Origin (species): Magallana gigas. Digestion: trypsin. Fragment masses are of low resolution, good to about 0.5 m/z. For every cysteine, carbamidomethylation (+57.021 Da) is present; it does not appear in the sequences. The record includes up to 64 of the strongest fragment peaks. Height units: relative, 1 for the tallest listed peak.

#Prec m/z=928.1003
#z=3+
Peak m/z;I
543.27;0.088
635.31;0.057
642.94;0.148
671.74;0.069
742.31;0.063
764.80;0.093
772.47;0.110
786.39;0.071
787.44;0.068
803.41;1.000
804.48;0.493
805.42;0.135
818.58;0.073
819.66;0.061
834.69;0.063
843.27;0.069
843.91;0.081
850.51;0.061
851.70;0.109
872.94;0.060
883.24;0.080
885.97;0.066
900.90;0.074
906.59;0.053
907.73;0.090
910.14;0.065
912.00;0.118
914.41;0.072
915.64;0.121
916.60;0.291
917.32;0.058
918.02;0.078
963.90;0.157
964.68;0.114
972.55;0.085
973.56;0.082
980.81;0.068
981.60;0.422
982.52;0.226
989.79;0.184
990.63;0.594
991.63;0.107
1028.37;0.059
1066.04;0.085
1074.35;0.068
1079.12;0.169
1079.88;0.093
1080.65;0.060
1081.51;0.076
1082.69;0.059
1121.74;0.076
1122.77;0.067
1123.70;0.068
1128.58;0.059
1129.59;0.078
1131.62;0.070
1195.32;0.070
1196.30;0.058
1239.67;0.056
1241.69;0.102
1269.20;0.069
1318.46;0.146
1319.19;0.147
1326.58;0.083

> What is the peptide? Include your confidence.
#1 AYHEQLTVADITNSCFEPANQM[+15.9949]VK 99%

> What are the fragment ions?
635.31 is y5; 803.41 is y7; 1239.67 is y10; 1326.58 is y11; 742.31 is b6; 1128.58 is b10; 1241.69 is b11; 772.47 is b14++; 990.63 is b17++; 1131.62 is b20++; 1269.20 is b22++; 1318.46 is b23++; 786.39 is y7-NH3; 912.00 is y16-H2O++; 981.60 is b17-H2O++; 804.48 is y7 isotope